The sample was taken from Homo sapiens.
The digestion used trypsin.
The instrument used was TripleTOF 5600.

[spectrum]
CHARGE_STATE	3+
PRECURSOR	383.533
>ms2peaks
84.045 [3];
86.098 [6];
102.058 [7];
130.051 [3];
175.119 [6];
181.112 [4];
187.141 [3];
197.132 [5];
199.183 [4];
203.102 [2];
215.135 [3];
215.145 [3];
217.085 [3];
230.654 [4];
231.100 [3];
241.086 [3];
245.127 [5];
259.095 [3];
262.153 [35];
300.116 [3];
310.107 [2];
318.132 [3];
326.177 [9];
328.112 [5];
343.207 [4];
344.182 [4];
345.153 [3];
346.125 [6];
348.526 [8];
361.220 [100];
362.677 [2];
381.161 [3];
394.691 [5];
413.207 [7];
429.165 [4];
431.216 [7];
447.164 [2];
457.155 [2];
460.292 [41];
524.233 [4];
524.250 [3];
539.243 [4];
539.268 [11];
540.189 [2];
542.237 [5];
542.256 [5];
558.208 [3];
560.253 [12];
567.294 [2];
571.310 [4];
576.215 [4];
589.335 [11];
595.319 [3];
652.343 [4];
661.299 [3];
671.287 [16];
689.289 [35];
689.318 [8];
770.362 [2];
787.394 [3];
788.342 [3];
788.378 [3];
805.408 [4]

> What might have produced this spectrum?
ITESEEVVSR, 0.99

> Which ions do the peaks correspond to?
- y1, 175.119
- y2, 262.153
- y3, 361.220
- y3 2+, 181.112
- y4, 460.292
- y5, 589.335
- y7, 805.408
- b2, 215.135
- b3, 344.182
- b4, 431.216
- b5, 560.253
- b6, 689.289
- b7, 788.378
- y2-NH3, 245.127
- y3-H2O, 343.207
- y5-H2O, 571.310
- y7-H2O, 787.394
- y7-NH3 2+, 394.691
- b2-H2O, 197.132
- b3-H2O, 326.177
- b4-H2O, 413.207
- b5-H2O, 542.237
- b6-H2O, 671.287
- b7-H2O, 770.362
- a2, 187.141
- int. TE-CO, 203.102
- int. ES, 217.085
- int. TE, 231.100
- int. EE, 259.095
- int. TES, 318.132
- int. ESE-H2O, 328.112
- int. ESE, 346.125
- imm(E-H2O), 84.045
- imm(L/I), 86.098

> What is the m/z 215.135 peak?
The m/z 215.135 peak is b2, meaning the first 2 residues (IT), charge 1+.

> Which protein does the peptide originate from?
Prelamin-A/C (LMNA, P02545), residues 63 to 72.

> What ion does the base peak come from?
m/z 361.220 is due to y3, that is, the last 3 residues (VSR), charge 1+.

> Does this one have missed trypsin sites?
None were missed.